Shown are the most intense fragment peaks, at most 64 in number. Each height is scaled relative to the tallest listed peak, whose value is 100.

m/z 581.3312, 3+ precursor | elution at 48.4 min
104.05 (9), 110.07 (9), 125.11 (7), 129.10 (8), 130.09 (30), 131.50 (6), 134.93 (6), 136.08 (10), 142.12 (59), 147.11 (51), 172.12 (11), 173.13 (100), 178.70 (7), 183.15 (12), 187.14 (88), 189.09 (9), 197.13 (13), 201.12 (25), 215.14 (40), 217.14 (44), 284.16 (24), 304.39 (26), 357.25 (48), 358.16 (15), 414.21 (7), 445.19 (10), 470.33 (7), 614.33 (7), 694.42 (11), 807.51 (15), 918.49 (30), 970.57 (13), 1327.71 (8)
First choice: ITSIEDIYLHSLPIK
Confidence: high, 99%
Calculated monoisotopic mass: 1740.9662 Da
Precursor error: +3.2 ppm
Neutral mass: 1740.972 Da
Order not fixed by the main ion series: I1-T2, S3-I4, E5-I7, H10-S11, P13-I14
Fragment annotation: y1 (147.11), y3 (357.25), y4 (470.33), y6 (694.42), y7 (807.51), y8 (970.57), y11 (1327.71), b2 (215.14), y1-H2O (129.10), y1-NH3 (130.09), b2-H2O (197.13), b3-H2O (284.16), a2 (187.14), internal SI-CO (173.13), internal TS (189.09), internal SI (201.12), internal IED (358.16), internal SIED (445.19), imm H (110.07), imm Y (136.08)

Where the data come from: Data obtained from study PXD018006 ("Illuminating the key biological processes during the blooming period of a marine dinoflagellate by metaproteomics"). The sample is from Prorocentrum donghaiense. Sample conditions: material: cells (field phytoplankton); setting: coastal sea, dinoflagellate bloom area; extract: tryptic peptides, high-pH reversed-phase fraction. The protein sample was treated with trypsin for digestion. MS2 spectra: HCD, acquired on Q Exactive HF.